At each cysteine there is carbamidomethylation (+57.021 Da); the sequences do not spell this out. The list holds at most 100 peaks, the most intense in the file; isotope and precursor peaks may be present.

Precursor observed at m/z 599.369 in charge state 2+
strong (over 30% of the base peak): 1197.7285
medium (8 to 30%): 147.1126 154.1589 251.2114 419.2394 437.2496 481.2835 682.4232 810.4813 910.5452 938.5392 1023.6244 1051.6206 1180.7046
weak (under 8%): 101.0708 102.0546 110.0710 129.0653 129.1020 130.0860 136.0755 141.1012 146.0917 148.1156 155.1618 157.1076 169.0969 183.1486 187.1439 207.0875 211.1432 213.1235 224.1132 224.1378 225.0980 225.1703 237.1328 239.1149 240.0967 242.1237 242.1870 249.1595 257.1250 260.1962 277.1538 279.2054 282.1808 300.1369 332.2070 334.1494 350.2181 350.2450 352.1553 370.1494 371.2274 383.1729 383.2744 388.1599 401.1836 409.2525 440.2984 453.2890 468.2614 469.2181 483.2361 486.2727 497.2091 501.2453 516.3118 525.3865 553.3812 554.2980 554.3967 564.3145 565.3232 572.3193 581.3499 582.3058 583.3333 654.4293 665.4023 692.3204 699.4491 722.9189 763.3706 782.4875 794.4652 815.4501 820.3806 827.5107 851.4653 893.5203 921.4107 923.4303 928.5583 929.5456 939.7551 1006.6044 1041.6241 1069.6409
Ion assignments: [(147.11, "y1"), (260.20, "y2"), (516.31, "y4"), (1041.62, "y9"), (383.27, "b3"), (440.30, "b4"), (553.38, "b5"), (682.42, "b6"), (810.48, "b7"), (938.54, "b8"), (1051.62, "b9"), (129.10, "y1-H2O"), (130.09, "y1-NH3"), (242.19, "y2-H2O"), (371.23, "y3-NH3"), (1023.62, "y9-H2O"), (665.40, "b6-NH3"), (525.39, "a5"), (654.43, "a6"), (782.49, "a7"), (910.55, "a8"), (1197.73, "p"), (101.07, "immonium Q"), (102.05, "immonium E"), (148.12, "y1 13C")]
Best match: RILGLEQQLK (prob. 99%)
Formula: C53H96N16O15
Calculated mass: 1196.7241 Da
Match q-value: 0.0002
Residues whose order the peaks leave open: none

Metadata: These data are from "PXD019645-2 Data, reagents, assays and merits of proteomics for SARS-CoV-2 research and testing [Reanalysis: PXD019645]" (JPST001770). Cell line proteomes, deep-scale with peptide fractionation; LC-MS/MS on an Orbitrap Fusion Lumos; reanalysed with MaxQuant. Proteolysis: trypsin. Recorded on Orbitrap Fusion Lumos.